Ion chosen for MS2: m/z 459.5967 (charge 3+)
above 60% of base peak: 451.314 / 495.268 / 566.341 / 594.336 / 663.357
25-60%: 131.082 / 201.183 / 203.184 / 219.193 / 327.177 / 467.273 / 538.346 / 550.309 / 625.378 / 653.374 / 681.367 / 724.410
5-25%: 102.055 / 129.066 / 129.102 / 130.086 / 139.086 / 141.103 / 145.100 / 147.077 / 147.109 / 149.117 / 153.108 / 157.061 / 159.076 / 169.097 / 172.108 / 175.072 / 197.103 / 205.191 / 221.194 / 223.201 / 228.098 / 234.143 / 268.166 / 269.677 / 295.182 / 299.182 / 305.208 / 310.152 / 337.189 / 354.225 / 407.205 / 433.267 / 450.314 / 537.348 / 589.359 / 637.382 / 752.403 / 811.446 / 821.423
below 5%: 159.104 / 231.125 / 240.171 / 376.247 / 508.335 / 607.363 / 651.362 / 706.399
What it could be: {"[Acetyl]-AGRPAVSASSK[iTRAQ8plex]": 0.99}
Mods: acetylation on the N-terminus and an iTRAQ 8-plex tag on K11 | Calculated mass: 1375.7726 Da | Mass error: -3.2 ppm | Explained intensity: 68% | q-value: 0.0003 | From protein: Cytochrome b-c1 complex subunit 7 (LOC102183616, A0A452EHX9) | Protein positions: 2-12 | Taxon: Capra hircus | Precursor neutral mass: 1375.768 Da
Assignments:
| m/z | ion |
|---|---|
| 131.082 | int SA-CO |
| 141.103 | int PA-CO |
| 147.077 | int SS-CO |
| 157.061 | int SS-H2O |
| 159.076 | int SA |
| 169.097 | int PA |
| 175.072 | int SS |
| 268.166 | int PAV |
| 269.677 | y2++ |
| 299.182 | a3 |
| 310.152 | b3-NH3 |
| 327.177 | b3 |
| 407.205 | b4-NH3 |
| 451.314 | y1 |
| 467.273 | a5 |
| 495.268 | b5 |
| 538.346 | y2 |
| 566.341 | a6 |
| 594.336 | b6 |
| 607.363 | y3-H2O |
| 625.378 | y3 |
| 653.374 | a7 |
| 663.357 | b7-H2O |
| 681.367 | b7 |
| 724.410 | a8 |
| 752.403 | b8 |
| 821.423 | b9-H2O |

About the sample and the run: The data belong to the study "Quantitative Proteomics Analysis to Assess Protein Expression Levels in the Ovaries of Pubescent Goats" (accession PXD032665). Organism: Capra hircus. Sample conditions: strain: Anhui white goat; material: ovary; itraq mix: prepubertal and pubertal ovaries. The protease here was trypsin. MS instrument: Q Exactive HF.